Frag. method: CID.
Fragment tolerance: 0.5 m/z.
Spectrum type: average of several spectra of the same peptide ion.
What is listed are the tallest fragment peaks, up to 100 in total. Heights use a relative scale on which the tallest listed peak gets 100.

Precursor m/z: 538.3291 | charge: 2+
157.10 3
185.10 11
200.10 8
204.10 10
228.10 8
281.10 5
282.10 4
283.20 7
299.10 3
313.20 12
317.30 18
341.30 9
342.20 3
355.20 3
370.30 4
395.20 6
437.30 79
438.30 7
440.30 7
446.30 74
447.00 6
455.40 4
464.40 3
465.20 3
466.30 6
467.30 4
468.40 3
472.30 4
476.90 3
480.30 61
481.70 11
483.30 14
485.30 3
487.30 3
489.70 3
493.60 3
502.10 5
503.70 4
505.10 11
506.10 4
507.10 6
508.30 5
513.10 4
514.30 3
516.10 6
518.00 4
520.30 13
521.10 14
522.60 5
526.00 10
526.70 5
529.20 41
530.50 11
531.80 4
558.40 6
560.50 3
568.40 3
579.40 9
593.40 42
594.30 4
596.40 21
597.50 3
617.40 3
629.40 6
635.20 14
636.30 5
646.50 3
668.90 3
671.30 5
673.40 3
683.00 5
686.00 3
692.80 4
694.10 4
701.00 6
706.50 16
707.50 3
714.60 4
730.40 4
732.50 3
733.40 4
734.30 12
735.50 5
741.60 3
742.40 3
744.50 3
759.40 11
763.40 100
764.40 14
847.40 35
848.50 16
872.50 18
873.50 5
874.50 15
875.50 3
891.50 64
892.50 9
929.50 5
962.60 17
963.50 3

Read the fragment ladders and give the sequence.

Given a precursor m/z of 538.3291 and a charge of 2+, the neutral mass equals 1074.644 Da.

y series, read from the C-terminus, starting from water plus a proton (19.018):
y2 204.10: +185.08 = possibly A + N, or G + K/Q (order not shown)
y3 317.30: +113.20 = L/I
y4 480.30: +163.00 = Y
y5 593.40: +113.10 = L/I
y6 706.50: +113.10 = L/I
y7 763.40: +56.90 = G
y8 891.50: +128.10 = K/Q
y9 962.60: +71.10 = A
From the final y ion to the whole peptide (MH+): 113.05 = L/I

b-ion ladder, read starting at the N-terminus, from a single proton (1.007):
b2 185.10: +184.09 = possibly A + L/I, or P + S (order not shown)
b3 313.20: +128.10 = K/Q
b4 370.30: +57.10 = G
b5 483.30: +113.00 = L/I
b6 596.40: +113.10 = L/I
b7 759.40: +163.00 = Y
b8 872.50: +113.10 = L/I
b9 929.50: +57.00 = G
Interval from the last b ion to the full peptide (MH+ less H2O): 128.14 = K/Q

Matched peptide: IAQGLLYLGK. Calculated mass: 1074.644 Da. These steps cannot tell L from I or K from Q.

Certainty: 0.99
Interpreted peaks:
m/z 157.10: a2
m/z 185.10: b2
m/z 204.10: y2
m/z 313.20: b3
m/z 317.30: y3
m/z 370.30: b4
m/z 446.30: y8^2
m/z 466.30: b5-17
m/z 480.30: y4
m/z 483.30: b5
m/z 529.20: p-18^2
m/z 579.40: b6-17
m/z 593.40: y5
m/z 594.30: y5 M+1
m/z 596.40: b6
m/z 597.50: b6 M+1
m/z 706.50: y6
m/z 707.50: y6 M+1
m/z 759.40: b7
m/z 763.40: y7
m/z 764.40: y7 M+1
m/z 872.50: b8
m/z 874.50: y8-17
m/z 875.50: y8-17 M+1
m/z 891.50: y8
m/z 892.50: y8 M+1
m/z 929.50: b9
m/z 962.60: y9
m/z 963.50: y9 M+1